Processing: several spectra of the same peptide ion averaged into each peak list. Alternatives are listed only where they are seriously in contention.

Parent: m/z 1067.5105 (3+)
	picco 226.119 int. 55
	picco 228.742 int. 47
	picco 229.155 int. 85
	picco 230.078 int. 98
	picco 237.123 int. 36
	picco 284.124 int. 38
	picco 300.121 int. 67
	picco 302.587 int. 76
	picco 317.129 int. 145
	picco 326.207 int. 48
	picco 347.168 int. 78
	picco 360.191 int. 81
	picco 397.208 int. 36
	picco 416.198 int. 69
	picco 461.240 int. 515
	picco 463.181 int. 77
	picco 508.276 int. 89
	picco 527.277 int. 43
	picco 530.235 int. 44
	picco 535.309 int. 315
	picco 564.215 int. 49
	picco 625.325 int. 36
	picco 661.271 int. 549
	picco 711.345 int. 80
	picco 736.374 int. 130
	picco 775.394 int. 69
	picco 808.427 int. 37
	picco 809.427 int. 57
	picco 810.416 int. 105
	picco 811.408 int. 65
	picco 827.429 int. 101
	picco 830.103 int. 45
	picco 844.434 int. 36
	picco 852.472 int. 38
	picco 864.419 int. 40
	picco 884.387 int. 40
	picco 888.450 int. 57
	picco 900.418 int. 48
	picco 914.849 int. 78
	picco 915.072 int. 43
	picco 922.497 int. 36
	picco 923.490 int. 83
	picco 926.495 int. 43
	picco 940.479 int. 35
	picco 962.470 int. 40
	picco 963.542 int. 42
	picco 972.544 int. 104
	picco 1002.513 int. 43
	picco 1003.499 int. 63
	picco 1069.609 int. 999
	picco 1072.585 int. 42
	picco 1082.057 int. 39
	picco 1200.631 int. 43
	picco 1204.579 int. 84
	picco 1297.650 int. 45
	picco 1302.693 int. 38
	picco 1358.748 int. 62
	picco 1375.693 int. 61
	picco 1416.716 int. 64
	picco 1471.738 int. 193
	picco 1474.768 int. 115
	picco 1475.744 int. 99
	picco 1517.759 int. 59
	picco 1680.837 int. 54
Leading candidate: NAMVNMGSISMVDAVYTDTMPPASVMQVLK, 90%
Chemical formula: C136H226N34O44S5
What each peak is: 317.13 [b3]; 416.20 [b4]; 530.24 [b5]; 535.31 [y10++]; 661.27 [b6]; 900.42 [b9-H2O]; 972.54 [y9]; 1069.61 [y10]; 1200.63 [y11]; 1416.72 [y13]; 1517.76 [y14]; 1680.84 [y15]

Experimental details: The sample originates from Escherichia coli. Fragment ions were generated by HCD.